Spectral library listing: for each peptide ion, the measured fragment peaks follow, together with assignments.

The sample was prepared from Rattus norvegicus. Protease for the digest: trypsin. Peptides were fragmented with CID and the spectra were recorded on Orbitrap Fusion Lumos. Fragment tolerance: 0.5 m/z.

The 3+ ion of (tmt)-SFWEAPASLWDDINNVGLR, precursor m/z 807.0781
345.19  24 = y3
387.29  10
444.31  12 = y4
543.84  16
553.13  8
558.25  10 = y5
600.88  32 = b9-H2O 2+
637.39  8
657.47  10
659.45  10
672.40  21 = y6
676.88  10
679.12  8
687.33  8
692.99  27
702.96  11 = b10 2+
708.06  12
716.14  12
721.45  10
724.44  12
725.44  15
726.46  8
729.65  13
733.28  12
738.74  10
744.90  20
750.35  8
759.76  8
769.15  18
772.60  11
776.66  9
779.23  10
785.51  25 = y7
789.37  17
795.11  19
797.97  20
800.97  11
850.50  39 = b5
874.54  12 = b13 2+
888.53  8
897.25  12
898.28  12
900.43  13 = y8
917.32  23
957.77  8
967.57  11
977.45  8
988.50  19 = b15 2+
1008.25  43
1015.53  25 = y9
1018.52  8 = b7
1029.46  19
1035.45  23
1038.05  100 = b16 2+
1066.70  11 = b17 2+
1070.78  32
1071.79  17
1123.21  29 = b18 2+
1153.33  19
1182.75  15
1201.69  19 = y10
1210.01  17
1218.72  16 = b9
1311.75  14
Probability: 99%

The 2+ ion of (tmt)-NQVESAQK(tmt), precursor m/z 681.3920
230.23  51
231.18  5
316.19  6 = a1
344.23  18 = b1
376.25  42 = y1
377.33  5 = y1 isotope
444.25  11 = a2
446.15  8
447.27  5
466.17  19
467.25  13
472.27  39 = b2
473.19  6 = b2 isotope
487.25  6 = y2-NH3
504.33  19 = y2
523.28  5
524.24  12
525.24  12
526.26  7
543.33  12 = a3
571.42  43 = b3
575.27  12 = y3
590.34  6
602.49  6
603.28  5
604.12  7
617.34  16
618.42  10
632.25  7
635.27  7
645.73  28
646.47  12
649.54  11
650.49  7
658.84  20
660.37  6
662.36  66 = y4
663.34  26 = y4 isotope
664.35  16
666.48  8
672.26  34 = parent-H2O 2+
672.88  100
700.36  43 = b4
773.40  11 = y5-H2O
787.38  13 = b5
791.44  61 = y5
840.43  5 = b6-H2O
858.43  20 = b6
890.54  39 = y6
895.47  11
896.47  17
916.47  5
986.48  27 = b7
1001.56  8 = y7-NH3
1004.53  14
1018.57  24 = y7
1132.64  30
1186.66  8
1187.67  10
1203.61  35
1204.66  54
1205.67  55
1206.65  25
1207.68  26
Probability: 99%

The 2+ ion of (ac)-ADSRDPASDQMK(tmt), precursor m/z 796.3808
359.17  4 = y1-NH3
376.29  3 = y1
472.22  1 = b4
490.25  2
507.28  2 = y2
515.22  1
587.26  19 = b5
617.32  2
618.28  3 = y3-NH3
635.38  22 = y3
673.39  3 = y10-H2O 2+
682.40  100 = y10 2+
729.29  6
739.92  2
750.38  2 = y4
787.39  5 = parent-H2O 2+
837.39  2 = y5
957.35  20 = b9
958.31  2 = b9 isotope
987.50  1 = y7-H2O
1005.56  33 = y7
1085.49  1 = b10
1102.54  3 = y8-H2O
1120.55  3 = y8
1216.53  2 = b11
1434.63  2
1435.68  2
1436.70  1
1437.70  1
Probability: 99%